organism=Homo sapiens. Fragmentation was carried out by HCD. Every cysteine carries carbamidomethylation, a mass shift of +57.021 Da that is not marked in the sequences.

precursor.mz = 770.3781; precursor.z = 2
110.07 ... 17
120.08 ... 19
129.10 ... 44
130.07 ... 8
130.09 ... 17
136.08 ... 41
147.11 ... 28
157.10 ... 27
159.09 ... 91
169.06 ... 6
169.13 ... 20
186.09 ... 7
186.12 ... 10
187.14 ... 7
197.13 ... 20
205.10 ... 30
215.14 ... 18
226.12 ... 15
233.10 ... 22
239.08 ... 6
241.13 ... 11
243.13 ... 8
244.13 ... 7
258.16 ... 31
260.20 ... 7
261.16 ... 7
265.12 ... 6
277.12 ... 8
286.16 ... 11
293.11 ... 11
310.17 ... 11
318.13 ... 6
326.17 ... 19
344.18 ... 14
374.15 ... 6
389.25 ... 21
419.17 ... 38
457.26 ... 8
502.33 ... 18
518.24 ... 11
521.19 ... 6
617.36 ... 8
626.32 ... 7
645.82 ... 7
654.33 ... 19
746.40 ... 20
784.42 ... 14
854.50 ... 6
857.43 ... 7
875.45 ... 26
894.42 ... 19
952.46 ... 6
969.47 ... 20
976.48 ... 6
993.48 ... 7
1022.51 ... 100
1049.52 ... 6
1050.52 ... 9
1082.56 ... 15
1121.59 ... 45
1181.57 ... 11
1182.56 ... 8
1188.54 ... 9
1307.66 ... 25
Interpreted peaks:
y1: 147.11
y4: 389.25
y5: 502.33
y6: 617.36
y7: 746.40
y8: 875.45
y9: 1022.51
y10: 1121.59
y11: 1307.66
y11^2+: 654.33
b2: 233.10
b3: 419.17
b4: 518.24
y1-H2O: 129.10
y1-NH3: 130.09
y8-H2O: 857.43
y11-NH3^2+: 645.82
a2: 205.10
internal GK: 186.12
internal WV-CO: 258.16
internal FE: 277.12
internal WV: 286.16
internal MW: 318.13
internal FEED: 521.19
imm F: 120.08
imm W: 159.09
Top candidate: TMWVFEEDIGGKK
Confidence in the match: 99%
Error: -1.5 ppm; Share of listed intensity explained: 60%; Backbone bonds with an ion: 9 of 12; Protein's organism: Homo sapiens; Neutral mass: 1538.742 Da